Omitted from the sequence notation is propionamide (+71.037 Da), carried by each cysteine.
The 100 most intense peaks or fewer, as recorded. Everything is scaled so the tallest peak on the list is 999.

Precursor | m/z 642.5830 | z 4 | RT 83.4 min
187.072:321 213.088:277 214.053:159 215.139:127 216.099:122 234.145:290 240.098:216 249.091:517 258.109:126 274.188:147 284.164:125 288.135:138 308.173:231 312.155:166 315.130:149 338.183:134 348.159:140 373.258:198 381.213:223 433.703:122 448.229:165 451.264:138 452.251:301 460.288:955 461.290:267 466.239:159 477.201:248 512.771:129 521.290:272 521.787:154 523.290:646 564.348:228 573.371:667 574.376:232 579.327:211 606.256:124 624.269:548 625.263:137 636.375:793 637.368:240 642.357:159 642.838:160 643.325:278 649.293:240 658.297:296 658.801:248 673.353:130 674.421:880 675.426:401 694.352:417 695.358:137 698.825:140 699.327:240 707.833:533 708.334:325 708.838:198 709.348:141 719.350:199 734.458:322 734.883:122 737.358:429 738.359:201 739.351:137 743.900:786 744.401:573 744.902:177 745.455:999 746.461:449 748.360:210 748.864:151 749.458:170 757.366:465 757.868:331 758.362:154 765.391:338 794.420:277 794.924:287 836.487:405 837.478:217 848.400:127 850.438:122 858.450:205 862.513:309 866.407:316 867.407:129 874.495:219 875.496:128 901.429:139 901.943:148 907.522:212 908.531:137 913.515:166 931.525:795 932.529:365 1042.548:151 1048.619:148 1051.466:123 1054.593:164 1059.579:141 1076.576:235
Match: GIHSAIDASQTPDVVFASILAAFSK plus a sodium ion in place of a proton (+21.982 Da), site not determined - fairly high, 90%
Neutral mass: 2566.303 Da
Assignments:
mz,ion
636.375,y6
743.900,y14²⁺
523.290,y5
744.401,y14²⁺ iso1
707.833,b14²⁺
757.366,b15²⁺
694.352,b7
836.487,y8
765.391,b8
757.868,b15²⁺ iso1
708.334,b14²⁺ iso1
866.407,b17²⁺
452.251,y4
658.297,b13²⁺
234.145,y2
794.924,y15²⁺ iso1
794.420,y15²⁺
658.801,b13²⁺ iso1
699.327,b14-NH3²⁺
649.293,b13-H2O²⁺
308.173,b3
381.213,y3
907.522,y9
579.327,b6
748.360,b15-H2O²⁺
858.450,y16²⁺
708.838,b14²⁺ iso2
744.902,y14²⁺ iso2
749.458,y7
448.229,b5-H2O
1054.593,y10
466.239,b5
1042.548,y20-H2O²⁺
748.864,b15-H2O²⁺ iso1
698.825,b14-H2O²⁺
901.429,b18-NH3²⁺
695.358,b7 iso1
908.531,y9 iso1
338.183,int. IHS
734.883,y14-H2O²⁺

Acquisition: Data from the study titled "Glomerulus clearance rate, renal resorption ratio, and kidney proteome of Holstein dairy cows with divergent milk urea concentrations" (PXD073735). Organism of origin: Bos taurus. Digestion was done with trypsin. Note that the instrument was Q Exactive HF.